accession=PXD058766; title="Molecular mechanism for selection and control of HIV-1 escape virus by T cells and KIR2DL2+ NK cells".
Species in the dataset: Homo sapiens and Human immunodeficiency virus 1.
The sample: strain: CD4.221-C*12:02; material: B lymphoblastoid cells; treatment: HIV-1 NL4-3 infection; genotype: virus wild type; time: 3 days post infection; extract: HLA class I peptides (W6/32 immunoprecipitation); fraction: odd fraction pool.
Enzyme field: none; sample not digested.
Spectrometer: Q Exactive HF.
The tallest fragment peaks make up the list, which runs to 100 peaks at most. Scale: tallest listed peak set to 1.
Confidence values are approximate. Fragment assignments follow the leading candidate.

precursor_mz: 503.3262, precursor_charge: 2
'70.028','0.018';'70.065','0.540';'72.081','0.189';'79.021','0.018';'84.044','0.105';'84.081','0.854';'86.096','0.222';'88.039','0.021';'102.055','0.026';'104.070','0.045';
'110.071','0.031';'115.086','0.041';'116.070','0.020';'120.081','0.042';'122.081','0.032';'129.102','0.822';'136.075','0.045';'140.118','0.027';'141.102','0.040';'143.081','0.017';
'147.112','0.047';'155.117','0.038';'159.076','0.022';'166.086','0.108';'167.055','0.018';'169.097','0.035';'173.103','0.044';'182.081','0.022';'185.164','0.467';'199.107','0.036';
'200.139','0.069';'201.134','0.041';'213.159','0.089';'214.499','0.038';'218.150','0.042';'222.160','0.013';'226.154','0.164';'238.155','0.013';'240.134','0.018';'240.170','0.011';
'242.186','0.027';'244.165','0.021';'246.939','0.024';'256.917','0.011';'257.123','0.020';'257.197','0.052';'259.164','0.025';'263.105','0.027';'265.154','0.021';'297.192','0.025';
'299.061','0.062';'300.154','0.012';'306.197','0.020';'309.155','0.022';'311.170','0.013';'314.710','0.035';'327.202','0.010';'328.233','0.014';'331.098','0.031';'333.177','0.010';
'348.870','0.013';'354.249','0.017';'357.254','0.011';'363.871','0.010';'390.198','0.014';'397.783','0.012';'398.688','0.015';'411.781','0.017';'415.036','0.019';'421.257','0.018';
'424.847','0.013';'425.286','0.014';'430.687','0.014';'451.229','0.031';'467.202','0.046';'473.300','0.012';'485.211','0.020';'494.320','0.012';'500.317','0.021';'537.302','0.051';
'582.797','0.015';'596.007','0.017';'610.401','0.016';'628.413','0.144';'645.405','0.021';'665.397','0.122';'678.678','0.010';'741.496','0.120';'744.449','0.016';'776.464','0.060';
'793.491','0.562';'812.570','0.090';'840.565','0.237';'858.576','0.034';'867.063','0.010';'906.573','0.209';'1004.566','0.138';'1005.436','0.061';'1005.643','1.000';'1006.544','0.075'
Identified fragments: y1 at 166.086 | y2 at 265.154 | y5 at 537.302 | y6 at 665.397 | y7 at 793.491 | y8 at 906.573 | b2 at 213.159 | b7 at 741.496 | b8 at 840.565 | y7-NH3 at 776.464 | b8-H2O++ at 411.781 | a2 at 185.164 | a8 at 812.570 | parent-H2O++ at 494.320 | parent at 1005.643 | immonium V at 72.081 | immonium K-NH3 at 84.081 | immonium L/I at 86.096 | immonium F at 120.081
Best match: VIKKKGSVF
Probability: 0.99
Theoretical neutral mass: 1004.6383 Da
Precursor error: -0.4 ppm
Share of listed intensity explained: 54%
Bonds covered: 6 of 8
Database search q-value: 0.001
From protein: Coiled-coil domain-containing protein 15 (CCDC15, Q0P6D6)
Species: Homo sapiens
Order taken from the database: K5-S7